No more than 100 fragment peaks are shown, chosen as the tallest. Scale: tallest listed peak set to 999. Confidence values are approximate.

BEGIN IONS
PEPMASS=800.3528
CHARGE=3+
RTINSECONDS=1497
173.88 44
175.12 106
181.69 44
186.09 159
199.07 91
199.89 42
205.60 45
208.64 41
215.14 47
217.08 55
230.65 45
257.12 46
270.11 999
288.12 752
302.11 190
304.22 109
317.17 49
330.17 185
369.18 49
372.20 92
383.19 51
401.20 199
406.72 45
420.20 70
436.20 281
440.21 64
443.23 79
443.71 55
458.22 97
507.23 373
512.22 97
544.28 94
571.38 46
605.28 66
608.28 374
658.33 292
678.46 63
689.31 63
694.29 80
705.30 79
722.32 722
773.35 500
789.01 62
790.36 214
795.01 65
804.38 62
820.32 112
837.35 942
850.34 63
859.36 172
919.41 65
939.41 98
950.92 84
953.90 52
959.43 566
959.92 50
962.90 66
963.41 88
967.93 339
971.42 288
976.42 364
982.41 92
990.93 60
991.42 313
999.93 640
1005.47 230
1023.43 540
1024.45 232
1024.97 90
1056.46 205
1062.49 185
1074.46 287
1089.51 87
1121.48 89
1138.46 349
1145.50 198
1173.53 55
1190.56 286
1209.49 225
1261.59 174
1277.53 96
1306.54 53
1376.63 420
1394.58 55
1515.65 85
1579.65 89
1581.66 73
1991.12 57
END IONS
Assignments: 270.11 (b3-H2O), 837.35 (y7), 288.12 (b3), 722.32 (y6), 999.93 (y18²⁺), 959.43 (y8-CH4SO), 1023.43 (y8), 773.35 (y7-CH4SO), 1376.63 (b14), 608.28 (y5), 507.23 (y4), 1138.46 (y9), 967.93 (y18-CH4SO²⁺), 991.42 (y18-NH3²⁺), 658.33 (y6-CH4SO), 971.42 (y17²⁺), 1074.46 (y9-CH4SO), 1190.56 (b12), 436.20 (y3), 1005.47 (b10), 1209.49 (y10), 1056.46 (y19²⁺), 401.20 (b4), 1145.50 (y10-CH4SO), 302.11 (internal DW), 330.17 (internal SEL), 1062.49 (b11), 1261.59 (b13), 186.09 (internal GQ), 820.32 (y7-NH3), 175.12 (y1), 939.41 (y17-CH4SO²⁺), 458.22 (b5), 512.22 (y8²⁺), 544.28 (y5-CH4SO), 372.20 (y3-CH4SO), 199.07 (internal SE-H2O), 1579.65 (y14), 963.41 (y17-NH3²⁺ isotope), 1515.65 (y14-CH4SO), 443.23 (y4-CH4SO), 705.30 (y6-NH3), 420.20 (internal GPQH), 962.90 (y17-NH3²⁺), 605.28 (internal PQHGQG), 440.21 (b5-H2O), 850.34 (y15-NH3²⁺), 990.93 (y18-H2O²⁺), 1394.58 (y12), 217.08 (internal SE), 1173.53 (b12-NH3), 383.19 (b4-H2O), 257.12 (internal GQA)
Best candidate: ASELGPQHGQGQADWDNTANM[Oxidation]R (very strong, 99%)
Elemental formula: C97H147N33O37S | Theoretical neutral mass: 2398.0356 Da | Precursor mass error: +0.4 ppm | Share of listed intensity explained: 82% | Backbone bonds with an ion: 15 of 21 | Protein: oligopeptidase A (dcp, Q0KBW6) | Protein positions: 249-270 | Organism: Cupriavidus necator

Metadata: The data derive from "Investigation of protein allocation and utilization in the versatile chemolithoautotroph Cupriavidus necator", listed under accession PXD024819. The specimen is from Cupriavidus necator H16. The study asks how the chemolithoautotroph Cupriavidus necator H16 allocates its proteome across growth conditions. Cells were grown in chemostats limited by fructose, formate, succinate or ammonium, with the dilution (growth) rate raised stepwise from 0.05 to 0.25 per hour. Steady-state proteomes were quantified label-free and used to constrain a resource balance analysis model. Recorded for this sample: strain: H16 (DSM 428); genome: GCA_000009285.2; material: whole cells; setting: chemostat steady state; medium: minimal medium, ammonium limitation (fructose carbon source); dilution rate: 0.25 per hour. Enzyme: trypsin. Measured on Q Exactive HF (HCD).